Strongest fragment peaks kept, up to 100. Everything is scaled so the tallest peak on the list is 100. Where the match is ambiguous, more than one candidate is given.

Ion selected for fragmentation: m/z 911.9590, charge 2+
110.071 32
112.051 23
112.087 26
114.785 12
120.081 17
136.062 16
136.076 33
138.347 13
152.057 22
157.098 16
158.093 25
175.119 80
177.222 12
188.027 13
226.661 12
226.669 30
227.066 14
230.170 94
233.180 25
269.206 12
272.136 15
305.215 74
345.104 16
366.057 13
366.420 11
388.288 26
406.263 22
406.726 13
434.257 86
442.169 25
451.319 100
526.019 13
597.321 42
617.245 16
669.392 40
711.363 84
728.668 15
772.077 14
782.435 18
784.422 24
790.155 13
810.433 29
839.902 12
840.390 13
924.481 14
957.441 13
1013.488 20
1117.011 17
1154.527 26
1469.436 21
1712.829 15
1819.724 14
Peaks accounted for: y1 = 451.319, y3 = 669.392, y4 = 784.422, y6 = 1013.488, b1 = 434.257, b2 = 597.321, b3 = 711.363, b4 = 810.433, b5 = 924.481, b7 = 1154.527, a1 = 406.263, a4 = 782.435, int(NDD) = 345.104, imm Y = 136.076, cleaved tag = 305.215
Proposed peptide: [+304.2071]-EYNVNDDSMK[+304.2071] (99%)
Formula: C65[13C]14H125N15[15N]4O27S | Monoisotopic mass: 1821.9064 Da | Error: -1.6 ppm | Intensity explained: 45% | Organism: Homo sapiens | Measured neutral mass: 1821.903 Da

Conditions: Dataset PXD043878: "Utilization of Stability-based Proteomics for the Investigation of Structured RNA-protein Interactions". Sample from Homo sapiens. Recorded for this sample: strain: LNCaP; material: nuclear lysate. Digestion: trypsin. Fragment spectra were generated by HCD and measured on Orbitrap Exploris 480.